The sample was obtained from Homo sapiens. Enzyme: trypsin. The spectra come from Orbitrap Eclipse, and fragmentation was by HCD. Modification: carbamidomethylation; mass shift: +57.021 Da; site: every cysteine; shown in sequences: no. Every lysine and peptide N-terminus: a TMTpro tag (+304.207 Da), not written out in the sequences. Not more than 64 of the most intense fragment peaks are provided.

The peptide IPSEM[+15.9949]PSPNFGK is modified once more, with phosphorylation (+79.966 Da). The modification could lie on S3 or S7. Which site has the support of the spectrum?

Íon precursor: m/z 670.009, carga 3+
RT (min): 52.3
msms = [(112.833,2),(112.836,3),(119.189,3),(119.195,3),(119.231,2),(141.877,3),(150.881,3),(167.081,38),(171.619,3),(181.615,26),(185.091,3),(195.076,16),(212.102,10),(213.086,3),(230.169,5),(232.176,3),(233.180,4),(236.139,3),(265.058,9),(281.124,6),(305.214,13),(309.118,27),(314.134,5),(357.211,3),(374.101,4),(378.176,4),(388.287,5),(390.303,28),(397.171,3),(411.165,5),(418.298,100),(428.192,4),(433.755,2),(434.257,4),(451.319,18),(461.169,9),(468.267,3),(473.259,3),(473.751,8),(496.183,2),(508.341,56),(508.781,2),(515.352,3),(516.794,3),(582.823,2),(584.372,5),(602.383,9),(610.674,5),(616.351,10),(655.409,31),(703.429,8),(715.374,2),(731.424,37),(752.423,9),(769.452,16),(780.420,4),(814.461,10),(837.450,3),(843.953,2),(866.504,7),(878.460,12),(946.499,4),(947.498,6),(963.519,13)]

When tested against b3 at 602.383, b4 at 731.424 and b5 at 878.460, the placement at S7 holds and the placement at S3 does not. site: S7 | peptide: IPSEM[+15.9949]PS[+79.9663]PNFGK.

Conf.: firm
Peak assignments: 167.081 is PS-H2O internal; 185.091 is PS internal; 212.102 is PN internal; 265.058 is PS[+79.9663] internal; 305.214 is tag ion; 314.134 is PSE internal; 390.303 is a1; 418.298 is b1; 433.755 is y5²⁺; 451.319 is y1; 461.169 is PSEM[+15.9949] internal; 468.267 is y6-H3PO4²⁺; 508.341 is y2; 515.352 is b2; 516.794 is y7-H3PO4²⁺; 584.372 is b3-H2O; 602.383 is b3; 655.409 is y3; 703.429 is a4; 731.424 is b4; 752.423 is y4-NH3; 769.452 is y4; 814.461 is b5-CH4SO; 866.504 is y5; 878.460 is b5